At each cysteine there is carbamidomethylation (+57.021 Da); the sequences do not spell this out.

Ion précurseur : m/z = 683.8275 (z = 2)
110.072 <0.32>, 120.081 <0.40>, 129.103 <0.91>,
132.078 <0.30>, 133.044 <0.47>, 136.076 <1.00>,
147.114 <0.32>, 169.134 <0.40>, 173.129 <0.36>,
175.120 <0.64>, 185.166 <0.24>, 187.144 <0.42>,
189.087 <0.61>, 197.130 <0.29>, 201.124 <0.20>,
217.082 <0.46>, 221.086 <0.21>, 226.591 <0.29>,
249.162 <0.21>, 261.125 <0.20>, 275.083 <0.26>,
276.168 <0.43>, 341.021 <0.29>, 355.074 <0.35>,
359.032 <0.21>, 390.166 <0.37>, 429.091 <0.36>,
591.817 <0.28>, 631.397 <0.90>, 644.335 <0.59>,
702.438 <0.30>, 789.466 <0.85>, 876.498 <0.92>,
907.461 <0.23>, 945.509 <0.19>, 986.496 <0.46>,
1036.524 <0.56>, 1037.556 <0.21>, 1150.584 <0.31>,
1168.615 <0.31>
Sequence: SENCSSAPIFVR
Estimated probability: 99%
PTMs: only the fixed ones
Elemental formula: C57H91N17O20S
Monoisotopic mass: 1365.6347 Da
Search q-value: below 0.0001
Measured neutral mass: 1365.640 Da
Residues whose order the peaks leave open: S1-E2, P8-V11
Ions assigned: [(876.50, "y8"), (631.40, "y5"), (789.47, "y7"), (175.12, "y1"), (189.09, "a2"), (1036.52, "y9"), (133.04, "imm. C(cam)"), (217.08, "b2"), (120.08, "imm. F"), (1150.58, "y10"), (702.44, "y6")]

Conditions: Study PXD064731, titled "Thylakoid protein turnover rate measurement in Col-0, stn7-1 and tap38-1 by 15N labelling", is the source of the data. organism=Arabidopsis thaliana. The sample: strain: Col-0; genotype: wild type; treatment: 15N metabolic labelling. The proteins had been digested by trypsin. The instrument was Orbitrap Exploris 240, and the fragmentation method was HCD.